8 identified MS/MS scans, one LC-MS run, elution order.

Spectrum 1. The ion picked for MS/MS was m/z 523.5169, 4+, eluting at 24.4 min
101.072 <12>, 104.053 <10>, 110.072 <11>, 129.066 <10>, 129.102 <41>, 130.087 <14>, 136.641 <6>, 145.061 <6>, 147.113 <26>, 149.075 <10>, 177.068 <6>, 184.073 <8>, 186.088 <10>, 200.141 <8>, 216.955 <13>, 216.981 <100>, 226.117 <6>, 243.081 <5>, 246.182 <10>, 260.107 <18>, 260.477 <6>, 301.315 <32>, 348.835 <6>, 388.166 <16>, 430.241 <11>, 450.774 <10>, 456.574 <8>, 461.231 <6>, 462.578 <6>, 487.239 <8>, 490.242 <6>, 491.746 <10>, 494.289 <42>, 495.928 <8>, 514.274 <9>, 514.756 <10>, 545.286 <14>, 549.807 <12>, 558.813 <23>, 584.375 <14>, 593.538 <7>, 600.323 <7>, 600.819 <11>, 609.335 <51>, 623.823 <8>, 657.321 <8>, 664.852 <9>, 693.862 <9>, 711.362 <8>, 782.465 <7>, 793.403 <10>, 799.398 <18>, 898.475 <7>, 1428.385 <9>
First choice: MQQVGGSGQTESSLPGRSRK with an M+1 precursor - good
Fragment annotation: 101.072 imm Q, 104.053 imm M, 129.102 y1-H2O, 130.087 y1-NH3, 147.113 y1, 243.081 b2-NH3, 260.107 b2, 388.166 b3, 450.774 y8 2+, 487.239 b4, 494.289 y9 2+, 549.807 y10-H2O 2+, 558.813 y10 2+, 600.819 y11-NH3 2+, 609.335 y11 2+, 664.852 y12-NH3 2+, 793.403 y16-H2O 2+

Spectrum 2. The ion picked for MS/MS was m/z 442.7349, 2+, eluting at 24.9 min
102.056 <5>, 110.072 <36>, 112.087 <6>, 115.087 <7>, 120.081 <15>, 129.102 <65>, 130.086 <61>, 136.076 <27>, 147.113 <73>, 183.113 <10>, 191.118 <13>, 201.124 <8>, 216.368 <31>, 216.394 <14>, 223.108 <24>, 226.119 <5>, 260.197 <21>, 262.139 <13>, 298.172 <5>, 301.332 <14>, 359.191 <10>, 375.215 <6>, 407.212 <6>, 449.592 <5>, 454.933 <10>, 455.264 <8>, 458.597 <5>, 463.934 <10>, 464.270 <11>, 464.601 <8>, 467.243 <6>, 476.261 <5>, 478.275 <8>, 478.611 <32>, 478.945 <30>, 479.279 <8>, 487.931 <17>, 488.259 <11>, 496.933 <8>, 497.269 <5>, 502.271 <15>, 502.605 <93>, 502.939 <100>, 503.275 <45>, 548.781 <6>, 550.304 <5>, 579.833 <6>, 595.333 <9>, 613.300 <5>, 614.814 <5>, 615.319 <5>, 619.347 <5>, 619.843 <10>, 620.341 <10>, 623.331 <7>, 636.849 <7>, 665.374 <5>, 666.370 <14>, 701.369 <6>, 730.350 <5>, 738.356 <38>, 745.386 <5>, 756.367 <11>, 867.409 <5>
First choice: AFRTFDK - firm
Fragment annotation: 112.087 imm R-NH3, 120.081 imm F, 129.102 y1-H2O, 130.086 y1-NH3, 147.113 y1, 191.118 a2, 262.139 y2, 375.215 b3, 407.212 y6 2+, 476.261 b4, 595.333 a5, 623.331 b5, 738.356 b6

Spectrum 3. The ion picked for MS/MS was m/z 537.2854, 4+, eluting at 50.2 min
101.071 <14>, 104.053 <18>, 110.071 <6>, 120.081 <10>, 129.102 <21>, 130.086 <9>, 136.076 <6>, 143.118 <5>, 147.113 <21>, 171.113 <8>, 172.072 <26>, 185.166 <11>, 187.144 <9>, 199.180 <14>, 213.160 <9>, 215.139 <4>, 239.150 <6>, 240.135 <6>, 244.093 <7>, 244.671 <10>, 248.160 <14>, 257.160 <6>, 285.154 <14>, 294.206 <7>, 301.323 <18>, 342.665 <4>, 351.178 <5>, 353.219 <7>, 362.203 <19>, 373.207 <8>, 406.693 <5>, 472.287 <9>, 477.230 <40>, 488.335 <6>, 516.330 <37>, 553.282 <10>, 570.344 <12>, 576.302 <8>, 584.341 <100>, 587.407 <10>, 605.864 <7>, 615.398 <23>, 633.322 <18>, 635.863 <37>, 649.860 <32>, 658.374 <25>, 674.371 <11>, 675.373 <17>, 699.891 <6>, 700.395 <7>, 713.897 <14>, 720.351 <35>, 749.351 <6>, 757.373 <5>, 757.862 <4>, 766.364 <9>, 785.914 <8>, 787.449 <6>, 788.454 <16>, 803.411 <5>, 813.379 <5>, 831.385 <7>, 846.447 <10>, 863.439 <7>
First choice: VRIFVPARNNMQSGVN[Deamidated]NTK - good / VRIFVPARNNMQSGVNN[Deamidated]TK - speculative
The doubt is over which residue is modified.
Fragment annotation for the leading candidate: 101.071 imm Q, 104.053 imm M, 120.081 imm F, 129.102 y1-H2O, 130.086 y1-NH3, 147.113 y1, 239.150 b2-NH3, 248.160 y2, 362.203 y3, 477.230 y4, 488.335 a4, 516.330 b4, 553.282 int PARNN, 576.302 y5, 584.341 b10 2+, 587.407 a5, 615.398 b5, 633.322 y6, 649.860 b11 2+, 713.897 b12 2+, 720.351 y7, 757.862 y14-NH3 2+, 766.364 y14 2+, 785.914 b14 2+, 831.385 y8-NH3

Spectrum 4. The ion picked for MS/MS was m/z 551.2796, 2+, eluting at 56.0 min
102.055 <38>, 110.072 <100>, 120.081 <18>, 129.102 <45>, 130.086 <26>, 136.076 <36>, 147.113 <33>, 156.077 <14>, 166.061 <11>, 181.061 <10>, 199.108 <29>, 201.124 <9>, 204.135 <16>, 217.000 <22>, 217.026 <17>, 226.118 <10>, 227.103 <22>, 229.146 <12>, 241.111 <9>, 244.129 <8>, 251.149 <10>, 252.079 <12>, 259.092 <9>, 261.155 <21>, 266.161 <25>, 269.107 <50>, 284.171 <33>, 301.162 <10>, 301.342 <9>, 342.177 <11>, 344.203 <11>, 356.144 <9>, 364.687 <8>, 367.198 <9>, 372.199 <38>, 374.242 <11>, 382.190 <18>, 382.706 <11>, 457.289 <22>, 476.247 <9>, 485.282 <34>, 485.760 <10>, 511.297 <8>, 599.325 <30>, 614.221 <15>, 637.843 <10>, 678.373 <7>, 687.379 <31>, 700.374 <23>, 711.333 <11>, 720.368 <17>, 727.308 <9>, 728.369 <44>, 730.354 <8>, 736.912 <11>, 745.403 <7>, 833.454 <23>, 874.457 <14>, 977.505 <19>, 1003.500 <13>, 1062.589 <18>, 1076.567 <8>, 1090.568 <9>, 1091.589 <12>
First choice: MHLMINNTK - good
Fragment annotation: 110.072 imm H, 129.102 y1-H2O, 130.086 y1-NH3, 147.113 y1, 241.111 a2, 269.107 b2, 342.177 int INN, 382.190 b3, 476.247 y4, 485.760 y8 2+, 720.368 y6, 833.454 y7

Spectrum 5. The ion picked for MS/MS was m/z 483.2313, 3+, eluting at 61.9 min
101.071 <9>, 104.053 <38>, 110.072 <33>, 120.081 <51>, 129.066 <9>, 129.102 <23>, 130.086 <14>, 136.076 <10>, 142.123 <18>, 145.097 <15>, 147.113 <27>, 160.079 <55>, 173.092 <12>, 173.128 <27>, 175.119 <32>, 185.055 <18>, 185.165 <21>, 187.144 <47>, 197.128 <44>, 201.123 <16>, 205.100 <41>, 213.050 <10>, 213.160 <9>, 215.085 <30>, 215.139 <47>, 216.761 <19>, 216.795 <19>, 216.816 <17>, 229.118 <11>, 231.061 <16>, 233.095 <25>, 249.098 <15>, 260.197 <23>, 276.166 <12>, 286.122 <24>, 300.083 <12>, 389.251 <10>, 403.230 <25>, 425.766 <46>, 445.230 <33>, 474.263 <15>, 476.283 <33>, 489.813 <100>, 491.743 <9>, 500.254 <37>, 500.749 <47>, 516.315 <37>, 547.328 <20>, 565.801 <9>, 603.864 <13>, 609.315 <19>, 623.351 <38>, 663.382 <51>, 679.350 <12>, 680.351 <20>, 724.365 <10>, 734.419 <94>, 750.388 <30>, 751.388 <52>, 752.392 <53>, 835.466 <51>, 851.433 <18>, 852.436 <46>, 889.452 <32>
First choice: DN[Deamidated]SIQHEFSLTR - firm
Fragment annotation: 101.071 imm Q, 110.072 imm H, 120.081 imm F, 175.119 y1, 213.050 b2-H2O, 231.061 b2, 276.166 y2, 300.083 b3-H2O, 389.251 y3, 445.230 y7 2+, 476.283 y4, 500.254 y8-H2O 2+, 500.749 y8-NH3 2+, 565.801 y9 2+, 609.315 y10 2+, 623.351 y5, 752.392 y6, 889.452 y7

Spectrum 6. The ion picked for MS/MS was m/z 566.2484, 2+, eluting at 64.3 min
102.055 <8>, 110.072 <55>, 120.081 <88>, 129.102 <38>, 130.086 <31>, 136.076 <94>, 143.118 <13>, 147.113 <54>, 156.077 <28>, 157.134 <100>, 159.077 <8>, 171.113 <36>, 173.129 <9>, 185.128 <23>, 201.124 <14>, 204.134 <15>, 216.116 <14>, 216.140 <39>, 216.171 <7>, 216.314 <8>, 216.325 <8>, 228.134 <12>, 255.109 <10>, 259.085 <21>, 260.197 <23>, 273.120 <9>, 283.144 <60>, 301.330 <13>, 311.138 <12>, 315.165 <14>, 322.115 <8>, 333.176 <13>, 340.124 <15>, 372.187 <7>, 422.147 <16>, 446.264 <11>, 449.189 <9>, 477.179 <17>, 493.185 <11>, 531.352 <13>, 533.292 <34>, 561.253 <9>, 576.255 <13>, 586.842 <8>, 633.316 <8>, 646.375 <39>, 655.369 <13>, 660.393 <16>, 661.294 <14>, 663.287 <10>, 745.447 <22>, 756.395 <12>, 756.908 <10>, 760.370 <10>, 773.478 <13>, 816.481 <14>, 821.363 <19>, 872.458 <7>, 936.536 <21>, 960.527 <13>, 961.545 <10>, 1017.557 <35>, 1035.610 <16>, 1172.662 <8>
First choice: FYSAGLAYCH - good
Fragment annotation: 110.072 imm H, 120.081 imm F, 136.076 imm Y, 156.077 y1, 259.085 y2, 283.144 a2, 311.138 b2, 422.147 y3, 493.185 y4, 663.287 y6, 821.363 y8

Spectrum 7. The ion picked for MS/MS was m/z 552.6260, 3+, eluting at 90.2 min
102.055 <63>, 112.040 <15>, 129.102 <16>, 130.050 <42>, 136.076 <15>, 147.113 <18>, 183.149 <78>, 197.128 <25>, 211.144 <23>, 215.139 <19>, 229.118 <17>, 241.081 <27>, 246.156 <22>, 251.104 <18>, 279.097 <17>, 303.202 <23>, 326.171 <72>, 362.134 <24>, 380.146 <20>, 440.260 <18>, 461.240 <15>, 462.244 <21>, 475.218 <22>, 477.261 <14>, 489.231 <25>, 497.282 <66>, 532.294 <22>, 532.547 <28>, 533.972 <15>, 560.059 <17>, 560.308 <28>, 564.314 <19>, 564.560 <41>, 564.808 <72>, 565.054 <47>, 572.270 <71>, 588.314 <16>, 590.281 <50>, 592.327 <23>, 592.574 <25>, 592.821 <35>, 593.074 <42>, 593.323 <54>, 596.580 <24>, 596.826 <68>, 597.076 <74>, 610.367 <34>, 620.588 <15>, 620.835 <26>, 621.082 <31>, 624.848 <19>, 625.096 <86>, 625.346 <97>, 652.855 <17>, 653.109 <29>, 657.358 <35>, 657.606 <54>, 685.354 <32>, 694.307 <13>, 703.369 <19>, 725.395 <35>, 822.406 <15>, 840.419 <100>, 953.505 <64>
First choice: PIDYTILDDIGHGVK - firm
Fragment annotation: 129.102 y1-H2O, 136.076 imm Y, 147.113 y1, 183.149 a2, 211.144 b2, 303.202 y3, 326.171 b3, 362.134 int DYT-H2O, 380.146 int DYT, 440.260 y4, 461.240 a4, 489.231 b4, 497.282 y5, 572.270 b5-H2O, 590.281 b5, 610.367 y6, 685.354 b6-H2O, 703.369 b6, 725.395 y7, 822.406 y8-H2O, 840.419 y8, 953.505 y9

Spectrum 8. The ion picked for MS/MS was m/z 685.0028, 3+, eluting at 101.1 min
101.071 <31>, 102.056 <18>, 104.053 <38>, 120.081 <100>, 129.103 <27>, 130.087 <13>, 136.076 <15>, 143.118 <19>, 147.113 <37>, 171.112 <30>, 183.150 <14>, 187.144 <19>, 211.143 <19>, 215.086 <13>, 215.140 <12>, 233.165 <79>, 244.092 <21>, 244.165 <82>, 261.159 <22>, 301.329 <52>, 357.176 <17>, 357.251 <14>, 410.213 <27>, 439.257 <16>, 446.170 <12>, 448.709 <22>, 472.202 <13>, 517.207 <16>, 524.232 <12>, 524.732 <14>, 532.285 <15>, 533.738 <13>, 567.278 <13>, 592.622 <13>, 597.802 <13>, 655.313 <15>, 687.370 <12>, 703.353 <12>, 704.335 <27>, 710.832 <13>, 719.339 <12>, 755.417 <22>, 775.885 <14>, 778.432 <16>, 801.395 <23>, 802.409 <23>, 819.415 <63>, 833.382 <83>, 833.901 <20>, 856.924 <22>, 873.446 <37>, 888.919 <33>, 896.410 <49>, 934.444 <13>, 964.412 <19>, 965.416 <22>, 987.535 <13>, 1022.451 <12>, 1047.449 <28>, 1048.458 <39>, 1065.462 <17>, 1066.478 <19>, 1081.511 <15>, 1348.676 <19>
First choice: RFLDGDEMTLADCNLLPK with an M+2 precursor - firm
Fragment annotation: 102.056 imm E, 104.053 imm M, 120.081 imm F, 129.103 y1-H2O, 130.087 y1-NH3, 147.113 y1, 244.165 y2, 357.251 y3, 446.170 int DCNL, 524.232 b9-H2O 2+, 524.732 b9-H2O 2+ 13C, 532.285 b4, 704.335 b6, 802.409 y7, 833.382 b7, 873.446 y8, 964.412 b8, 965.416 b8 13C, 1047.449 b9-H2O, 1048.458 b9-H2O 13C, 1065.462 b9

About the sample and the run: Source species: Mus musculus. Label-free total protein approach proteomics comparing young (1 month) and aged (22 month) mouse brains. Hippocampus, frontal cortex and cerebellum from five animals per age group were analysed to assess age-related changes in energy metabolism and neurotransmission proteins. The sample: strain: C57BL/10J; extract: SDS lysate, MED FASP LysC and trypsin digest. The peptides result from digestion with trypsin. Acquisition details: instrument Q Exactive HF, fragmentation HCD.